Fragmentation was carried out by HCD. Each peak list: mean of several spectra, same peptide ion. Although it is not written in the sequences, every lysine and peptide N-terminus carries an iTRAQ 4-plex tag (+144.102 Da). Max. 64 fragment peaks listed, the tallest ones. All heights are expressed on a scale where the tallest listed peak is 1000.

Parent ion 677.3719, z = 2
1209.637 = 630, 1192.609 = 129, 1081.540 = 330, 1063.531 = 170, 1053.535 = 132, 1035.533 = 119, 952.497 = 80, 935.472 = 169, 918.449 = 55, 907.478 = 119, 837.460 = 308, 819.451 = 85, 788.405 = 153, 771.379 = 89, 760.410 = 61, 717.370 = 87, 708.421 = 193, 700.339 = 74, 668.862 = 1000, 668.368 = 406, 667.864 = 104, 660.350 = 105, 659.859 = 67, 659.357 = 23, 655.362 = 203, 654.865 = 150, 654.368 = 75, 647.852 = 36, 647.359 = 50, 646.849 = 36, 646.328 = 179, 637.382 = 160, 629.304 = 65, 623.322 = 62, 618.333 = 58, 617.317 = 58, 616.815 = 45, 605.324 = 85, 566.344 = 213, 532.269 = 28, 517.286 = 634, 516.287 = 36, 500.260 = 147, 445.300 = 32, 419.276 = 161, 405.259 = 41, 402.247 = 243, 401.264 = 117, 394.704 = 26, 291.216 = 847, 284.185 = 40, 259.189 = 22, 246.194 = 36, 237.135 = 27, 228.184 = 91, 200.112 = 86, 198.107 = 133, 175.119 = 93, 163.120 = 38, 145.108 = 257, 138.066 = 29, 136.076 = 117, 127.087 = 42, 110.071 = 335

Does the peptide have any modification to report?
No.

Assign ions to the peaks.
y1 +K (291.216) | y2 +Q (419.276) | y3 +F (566.344) | y4 +A (637.382) | y5 +A (708.421) | y6 +E (837.460) | y7 +D (952.497) | y8 +T (1053.535) | b3 +RTD (517.286) | b4 +E (646.328) | b5 +A (717.370) | b6 +A (788.405) | b6++ (394.704) | b7 +F (935.472) | b8 +Q (1063.531) | b8++ (532.269) | y2-H2O (401.264) | y6-H2O (819.451) | y8-H2O (1035.533) | b3-NH3 (500.260) | b4-NH3 (629.304) | b5-NH3 (700.339) | b6-NH3 (771.379) | b7-NH3 (918.449) | a4 (618.333) | a6 (760.410) | a7 (907.478) | p-H2O++ (668.368) | p-NH3++ (668.862) | whole tag (145.108)

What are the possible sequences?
{"RTDEAAFQK": "high"}

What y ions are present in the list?
y1, y2, y3, y4, y5, y6, y7 and y8.